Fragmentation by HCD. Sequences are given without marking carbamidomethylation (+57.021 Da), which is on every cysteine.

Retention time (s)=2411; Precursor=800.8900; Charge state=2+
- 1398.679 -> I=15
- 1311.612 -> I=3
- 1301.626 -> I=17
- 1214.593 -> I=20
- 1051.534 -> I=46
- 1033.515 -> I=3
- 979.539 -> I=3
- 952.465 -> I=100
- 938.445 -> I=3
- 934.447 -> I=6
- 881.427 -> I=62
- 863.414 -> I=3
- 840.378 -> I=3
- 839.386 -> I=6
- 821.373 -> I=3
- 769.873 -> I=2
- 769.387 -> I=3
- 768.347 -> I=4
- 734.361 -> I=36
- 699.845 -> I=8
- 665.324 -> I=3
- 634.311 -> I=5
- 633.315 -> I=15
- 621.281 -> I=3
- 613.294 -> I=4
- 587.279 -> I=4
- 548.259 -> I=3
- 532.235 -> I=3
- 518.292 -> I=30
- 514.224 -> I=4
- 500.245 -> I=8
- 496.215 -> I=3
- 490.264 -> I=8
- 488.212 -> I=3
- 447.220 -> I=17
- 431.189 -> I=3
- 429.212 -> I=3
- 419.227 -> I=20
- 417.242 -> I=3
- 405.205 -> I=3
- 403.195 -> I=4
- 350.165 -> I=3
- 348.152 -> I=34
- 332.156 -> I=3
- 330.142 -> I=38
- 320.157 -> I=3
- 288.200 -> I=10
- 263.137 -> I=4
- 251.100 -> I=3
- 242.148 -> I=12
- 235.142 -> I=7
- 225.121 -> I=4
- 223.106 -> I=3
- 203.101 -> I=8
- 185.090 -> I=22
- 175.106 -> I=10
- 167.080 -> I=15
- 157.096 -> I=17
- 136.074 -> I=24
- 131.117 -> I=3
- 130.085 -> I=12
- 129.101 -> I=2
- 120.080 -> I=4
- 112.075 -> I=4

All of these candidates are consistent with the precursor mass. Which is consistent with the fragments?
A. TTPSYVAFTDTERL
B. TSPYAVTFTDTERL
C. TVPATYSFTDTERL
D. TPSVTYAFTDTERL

A, TTPSYVAFTDTERL. How many b and y ions does each candidate match? 13 for A, 6 for B, 6 for C and 7 for D.

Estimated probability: 0.99
Fragment ions: {"120.080": "Imm-F", "136.074": "Imm-Y", "175.106": "a2", "185.090": "b2-H2O", "203.101": "b2", "223.106": "int SY-CO", "235.142": "int YV-CO", "251.100": "int SY", "263.137": "int YV", "288.200": "y2", "320.157": "int AFT", "330.142": "int PSY-H2O", "348.152": "int PSY", "417.242": "y3", "419.227": "int VAFT", "447.220": "int PSYV", "518.292": "y4", "532.235": "b5-H2O", "633.315": "y5", "665.324": "int PSYVAF", "699.845": "y12^2", "734.361": "y6", "863.414": "y7-H2O", "881.427": "y7", "934.447": "y8-H2O", "952.465": "y8", "1033.515": "y9-H2O", "1051.534": "y9", "1214.593": "y10", "1301.626": "y11", "1398.679": "y12"}